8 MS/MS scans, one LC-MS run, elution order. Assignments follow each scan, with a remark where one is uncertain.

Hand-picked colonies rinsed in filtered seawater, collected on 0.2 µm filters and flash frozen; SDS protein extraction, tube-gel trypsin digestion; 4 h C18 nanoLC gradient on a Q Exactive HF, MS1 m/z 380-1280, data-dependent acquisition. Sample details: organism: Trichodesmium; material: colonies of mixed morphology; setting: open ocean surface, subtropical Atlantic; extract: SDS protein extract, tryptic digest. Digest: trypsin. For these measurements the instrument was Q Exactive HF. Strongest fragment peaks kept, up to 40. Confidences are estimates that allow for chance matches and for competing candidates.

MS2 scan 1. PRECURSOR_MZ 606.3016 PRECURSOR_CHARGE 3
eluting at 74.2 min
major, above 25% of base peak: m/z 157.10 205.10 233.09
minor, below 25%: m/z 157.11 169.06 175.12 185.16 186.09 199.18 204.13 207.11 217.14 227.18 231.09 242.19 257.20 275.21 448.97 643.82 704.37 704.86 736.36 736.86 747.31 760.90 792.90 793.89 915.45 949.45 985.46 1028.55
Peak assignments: {"y2 +KK": 275.21, "y7": 915.45, "y8 +L": 1028.55, "y10^2+ +EE": 643.82, "y12^2+ +GQ": 736.36, "y13^2+ +I": 792.90, "b2 +TM": 233.09, "y2-18": 257.20, "y13-64^2+": 760.90, "a2": 205.10, "internal GQ": 186.09, "internal IK": 242.19, "y12^2+ 13C": 736.86}
Interpretation: TMIGQEELHNM(ox)EIKK [long shot]; TMIGQEELH(ox)NMEIKK [long shot]
Measured neutral mass: 1815.883 Da

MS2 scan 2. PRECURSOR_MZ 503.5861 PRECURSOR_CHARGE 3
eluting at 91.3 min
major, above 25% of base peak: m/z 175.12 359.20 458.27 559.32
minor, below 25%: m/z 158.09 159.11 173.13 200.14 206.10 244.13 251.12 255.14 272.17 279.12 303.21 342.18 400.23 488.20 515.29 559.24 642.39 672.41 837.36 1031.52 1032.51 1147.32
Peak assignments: {"y1 +R": 175.12, "y2 +P": 272.17, "y3 +S": 359.20, "y4 +V": 458.27, "y5 +T": 559.32, "y6 +I": 672.41, "b2 +MF": 279.12, "b7": 837.36, "y1-17": 158.09, "y2-17": 255.14, "y3-17": 342.18, "a2": 251.12, "internal AK": 200.14, "internal KD": 244.13, "internal KDN(deam)E": 488.20}
Interpretation: MFAKDN(deam)EITVSPR [very likely]
PTMs: deamidation on N6
Calculated mass: 1507.7341 Da
Share of listed intensity explained: 79%
Measured neutral mass: 1507.736 Da

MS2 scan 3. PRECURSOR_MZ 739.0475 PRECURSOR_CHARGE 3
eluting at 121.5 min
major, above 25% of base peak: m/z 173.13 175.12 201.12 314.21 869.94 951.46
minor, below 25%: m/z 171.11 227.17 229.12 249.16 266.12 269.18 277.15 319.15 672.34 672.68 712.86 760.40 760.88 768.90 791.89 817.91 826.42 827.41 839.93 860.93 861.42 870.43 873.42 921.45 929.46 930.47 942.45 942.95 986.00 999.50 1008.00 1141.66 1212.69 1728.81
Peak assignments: {"y1 +R": 175.12, "y6": 827.41, "y13^2+": 768.90, "y14^2+ +D": 826.42, "y15^2+ +S": 869.94, "y16^2+ +Y": 951.46, "y17^2+ +L": 1008.00, "y17^3+": 672.34, "b2 +SL": 201.12, "b3 +L": 314.21, "b17^2+": 942.95, "y13-17^2+": 760.40, "y14-17^2+": 817.91, "y15-18^2+": 860.93, "y15-17^2+": 861.42, "y16-18^2+": 942.45, "y17-17^2+": 999.50, "a2": 173.13, "internal LL": 227.17, "internal DI": 229.12, "internal LY-28": 249.16, "internal LY": 277.15, "y17^3+ 13C": 672.68}
Interpretation: SLLYSDITR(me)PGGNMYTTRR [long shot]; SLLYSDITRPGGNMYTTR(me)R [long shot]
Measured neutral mass: 2214.121 Da

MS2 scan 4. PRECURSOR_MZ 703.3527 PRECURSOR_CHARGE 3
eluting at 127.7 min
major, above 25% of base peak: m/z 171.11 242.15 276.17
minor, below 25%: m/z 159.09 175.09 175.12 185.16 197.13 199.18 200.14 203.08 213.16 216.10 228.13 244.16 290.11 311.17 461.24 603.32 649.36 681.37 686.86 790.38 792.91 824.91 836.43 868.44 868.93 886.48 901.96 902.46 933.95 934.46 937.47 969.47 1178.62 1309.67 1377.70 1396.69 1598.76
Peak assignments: {"y1 +R": 175.12, "y2 +T": 276.17, "y12^2+": 681.37, "y15^2+ +ATD": 824.91, "y16^2+ +S": 868.44, "y17^2+ +M": 933.95, "y18^2+ +A": 969.47, "b2 +AV": 171.11, "b3 +A": 242.15, "y12-64^2+": 649.36, "y15-64^2+": 792.91, "y16-64^2+": 836.43, "y17-64^2+": 901.96, "y18-64^2+": 937.47, "internal AM-28": 175.09, "internal LV-28": 185.16, "internal AM": 203.08, "internal LV": 213.16, "internal AMS": 290.11, "y16^2+ 13C": 868.93, "y17-64^2+ 13C": 902.46, "y17^2+ 13C": 934.46}
Interpretation: AVAMSATDGLVRGM(ox)EVVD(me)TR [long shot]; AVAMSATDGLVR(me)GM(ox)EVVDTR [long shot]; AVAMSATDGLVRGM(ox)E(me)VVDTR [long shot]
Measured neutral mass: 2107.036 Da

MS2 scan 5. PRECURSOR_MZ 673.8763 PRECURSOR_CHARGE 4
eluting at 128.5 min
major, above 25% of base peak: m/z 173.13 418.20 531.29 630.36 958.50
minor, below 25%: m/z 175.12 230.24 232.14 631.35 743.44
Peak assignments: {"y1 +R": 175.12, "y2 +G": 232.14, "y4 +GE": 418.20, "y5 +L": 531.29, "y6 +V": 630.36, "y7 +I": 743.44, "b8": 958.50, "a2": 173.13}
Interpretation: TVRPFTQQYTLKN(deam)GKSVIVLGEGR [likely]; TVRPFTQQYTLKNGKSVIVLGEGR picked at isotope +1 [long shot]
Measured neutral mass: 2691.476 Da

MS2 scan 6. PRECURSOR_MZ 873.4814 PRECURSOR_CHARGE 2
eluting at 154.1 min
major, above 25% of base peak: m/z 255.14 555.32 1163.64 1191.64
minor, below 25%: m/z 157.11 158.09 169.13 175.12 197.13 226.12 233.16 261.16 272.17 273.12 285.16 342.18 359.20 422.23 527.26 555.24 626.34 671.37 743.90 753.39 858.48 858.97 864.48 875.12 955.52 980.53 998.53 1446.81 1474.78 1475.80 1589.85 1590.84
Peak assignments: no assignments
Interpretation: unassigned
Measured neutral mass: 1744.948 Da

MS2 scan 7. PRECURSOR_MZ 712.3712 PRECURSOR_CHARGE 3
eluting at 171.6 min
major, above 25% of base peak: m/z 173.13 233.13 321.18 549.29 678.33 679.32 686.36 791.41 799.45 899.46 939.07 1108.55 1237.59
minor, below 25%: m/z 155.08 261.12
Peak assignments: {"y3 +SSK": 321.18, "y5 +LD": 549.29, "y6 +E": 678.33, "y7 +I": 791.41, "y10 +GPY": 1108.55, "y11 +E": 1237.59, "b6": 686.36, "b7 +L": 799.45, "b16-17^2+": 899.46, "a2": 173.13, "internal GP": 155.08, "internal PY-28": 233.13, "internal PY": 261.12}
Interpretation: SIKGWNLVEGPYIELDSSK [very likely]
PTMs: none
Calculated mass: 2134.0946 Da
Share of listed intensity explained: 92%
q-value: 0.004
Measured neutral mass: 2134.092 Da

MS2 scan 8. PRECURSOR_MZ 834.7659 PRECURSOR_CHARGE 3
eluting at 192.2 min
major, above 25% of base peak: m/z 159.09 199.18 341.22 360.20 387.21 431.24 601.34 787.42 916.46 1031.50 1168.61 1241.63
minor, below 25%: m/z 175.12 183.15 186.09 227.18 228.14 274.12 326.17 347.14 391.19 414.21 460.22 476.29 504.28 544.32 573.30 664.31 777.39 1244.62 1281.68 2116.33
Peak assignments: no assignments
Interpretation: unidentified
Measured neutral mass: 2501.276 Da